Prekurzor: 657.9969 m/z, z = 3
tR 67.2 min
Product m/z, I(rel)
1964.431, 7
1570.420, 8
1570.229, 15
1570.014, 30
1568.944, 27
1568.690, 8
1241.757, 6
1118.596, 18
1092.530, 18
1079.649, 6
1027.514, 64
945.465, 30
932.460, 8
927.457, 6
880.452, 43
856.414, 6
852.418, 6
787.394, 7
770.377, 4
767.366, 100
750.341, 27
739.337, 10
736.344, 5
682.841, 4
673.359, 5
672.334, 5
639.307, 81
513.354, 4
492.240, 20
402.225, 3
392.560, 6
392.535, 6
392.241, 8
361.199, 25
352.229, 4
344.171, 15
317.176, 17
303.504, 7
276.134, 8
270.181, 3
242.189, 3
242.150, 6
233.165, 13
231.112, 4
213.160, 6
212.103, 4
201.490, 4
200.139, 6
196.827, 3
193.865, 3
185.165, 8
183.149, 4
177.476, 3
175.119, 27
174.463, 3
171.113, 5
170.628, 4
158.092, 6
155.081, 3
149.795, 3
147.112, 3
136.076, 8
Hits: {"KTNLTDNSAFLQFMWR": 0.99}
Modified residues: none
Chemical formula: C89H134N24O25S
Precursor error: +0.8 ppm
Intensity explained: 61%
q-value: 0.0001
Taxon: Schistosoma mansoni
Precursor neutral mass: 1970.969 Da
Order not fixed by the main ion series: K1-D6, S8-A9
Fragment assignments: 158.092 [y1-NH3+], 175.119 [y1+], 242.150 [internal-LQ], 276.134 [internal-QF], 344.171 [y2-NH3+], 361.199 [y2+], 492.240 [y3+], 639.307 [y4+], 673.359 [b6+], 750.341 [y5-NH3+], 767.366 [y5+], 787.394 [b7+], 856.414 [b8-H2O+], 880.452 [y6+], 927.457 [b9-H2O+], 945.465 [b9+], 1027.514 [y7+], 1092.530 [b10+]

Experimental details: Sample source (organism): Schistosoma mansoni. The proteins underwent trypsin digestion.